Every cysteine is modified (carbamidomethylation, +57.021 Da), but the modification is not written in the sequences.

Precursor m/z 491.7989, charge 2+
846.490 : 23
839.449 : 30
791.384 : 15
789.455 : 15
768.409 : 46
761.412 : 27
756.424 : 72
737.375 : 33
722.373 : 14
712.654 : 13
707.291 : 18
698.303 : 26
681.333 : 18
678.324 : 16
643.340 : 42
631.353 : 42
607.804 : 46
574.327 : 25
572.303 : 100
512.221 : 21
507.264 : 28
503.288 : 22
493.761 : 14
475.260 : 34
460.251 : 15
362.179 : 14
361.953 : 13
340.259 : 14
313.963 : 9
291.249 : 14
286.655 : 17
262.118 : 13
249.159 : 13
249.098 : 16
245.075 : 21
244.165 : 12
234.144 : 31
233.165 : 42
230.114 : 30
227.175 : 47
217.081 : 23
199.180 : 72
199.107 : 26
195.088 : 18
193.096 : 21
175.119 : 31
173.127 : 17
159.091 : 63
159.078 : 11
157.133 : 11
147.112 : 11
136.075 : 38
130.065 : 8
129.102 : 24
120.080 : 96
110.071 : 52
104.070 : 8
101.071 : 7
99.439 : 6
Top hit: LLLAPGSSPK
Assignment confidence: confident
Mods: none
Formula: C45H79N11O13
Precursor mass error: -2.7 ppm
Intensity explained: 26%
Protein's organism: Homo sapiens
Observed mass: 981.583 Da
Residues whose order the peaks leave open: P5-S8
Labelled peaks: 572.303 (y6), 199.180 (a2), 756.424 (y8), 227.175 (b2), 643.340 (y7), 129.102 (y1-H2O), 286.655 (y6 2+), 340.259 (b3), 244.165 (y2), 147.112 (y1)

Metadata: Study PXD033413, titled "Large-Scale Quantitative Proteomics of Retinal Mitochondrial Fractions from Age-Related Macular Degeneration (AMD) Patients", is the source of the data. Organism(s): Homo sapiens. Experimental condition: material: retinal pigment epithelium, organelle-enriched fraction; clinical group: no AMD (Minnesota Grading System stage 1). Proteolysis was carried out with trypsin. Acquisition was done on Orbitrap Fusion Lumos.